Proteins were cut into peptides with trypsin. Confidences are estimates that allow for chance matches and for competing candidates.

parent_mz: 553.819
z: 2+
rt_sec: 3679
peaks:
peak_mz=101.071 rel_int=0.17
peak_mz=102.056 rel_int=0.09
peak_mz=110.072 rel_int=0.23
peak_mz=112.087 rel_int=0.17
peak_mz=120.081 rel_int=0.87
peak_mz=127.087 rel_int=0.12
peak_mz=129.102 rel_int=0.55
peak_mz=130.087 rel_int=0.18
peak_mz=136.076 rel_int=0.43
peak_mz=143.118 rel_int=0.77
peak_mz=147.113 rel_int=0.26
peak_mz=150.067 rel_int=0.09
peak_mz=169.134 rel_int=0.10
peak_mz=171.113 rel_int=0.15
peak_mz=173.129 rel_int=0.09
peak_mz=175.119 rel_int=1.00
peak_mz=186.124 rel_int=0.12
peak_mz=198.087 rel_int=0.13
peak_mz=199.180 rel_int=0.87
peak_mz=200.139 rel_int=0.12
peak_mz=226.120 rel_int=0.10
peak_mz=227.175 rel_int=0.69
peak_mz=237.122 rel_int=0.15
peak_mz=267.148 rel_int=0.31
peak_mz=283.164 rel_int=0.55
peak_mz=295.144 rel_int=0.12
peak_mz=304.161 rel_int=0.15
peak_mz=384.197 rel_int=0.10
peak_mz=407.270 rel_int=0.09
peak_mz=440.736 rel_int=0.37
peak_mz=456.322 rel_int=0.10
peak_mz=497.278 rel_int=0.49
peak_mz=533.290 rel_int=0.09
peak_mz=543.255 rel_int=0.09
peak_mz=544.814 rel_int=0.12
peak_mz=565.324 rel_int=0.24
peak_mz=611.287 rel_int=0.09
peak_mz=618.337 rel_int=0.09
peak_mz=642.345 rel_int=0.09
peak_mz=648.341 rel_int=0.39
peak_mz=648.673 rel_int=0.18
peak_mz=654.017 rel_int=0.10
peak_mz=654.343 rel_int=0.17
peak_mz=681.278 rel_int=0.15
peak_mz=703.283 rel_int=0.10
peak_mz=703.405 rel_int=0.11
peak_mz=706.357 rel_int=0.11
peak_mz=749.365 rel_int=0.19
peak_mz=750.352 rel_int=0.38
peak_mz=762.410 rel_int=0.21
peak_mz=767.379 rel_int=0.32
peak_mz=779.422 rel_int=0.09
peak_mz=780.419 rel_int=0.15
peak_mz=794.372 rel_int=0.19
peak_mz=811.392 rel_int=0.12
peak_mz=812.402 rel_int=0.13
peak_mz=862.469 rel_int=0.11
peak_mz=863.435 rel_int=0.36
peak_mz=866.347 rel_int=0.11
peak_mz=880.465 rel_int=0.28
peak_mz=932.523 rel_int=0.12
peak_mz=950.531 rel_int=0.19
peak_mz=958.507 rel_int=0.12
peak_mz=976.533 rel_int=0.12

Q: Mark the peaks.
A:
mz,ion
112.087,immonium R-NH3
136.076,immonium Y
175.119,y_1
199.180,a_2
227.175,b_2
283.164,y_4++
384.197,y_6++
440.736,y_7++
497.278,y_8++
544.814,prec-H2O++
565.324,y_4
749.365,y_6-H2O
750.352,y_6-NH3
767.379,y_6
863.435,y_7-NH3
880.465,y_7
932.523,b_8
976.533,y_8-NH3

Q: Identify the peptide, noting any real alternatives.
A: ILISDAYRR
Conf.: high

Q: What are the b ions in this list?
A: b2 and b8.

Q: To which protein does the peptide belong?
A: Mitochondrial inner membrane m-AAA protease component AFG3L2 (Afg3l2, Q8JZQ2), residues 702 to 710.

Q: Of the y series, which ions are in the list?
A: y1, y4, y6, y7 and y8.

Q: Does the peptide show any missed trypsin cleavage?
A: 1 altogether: after R8.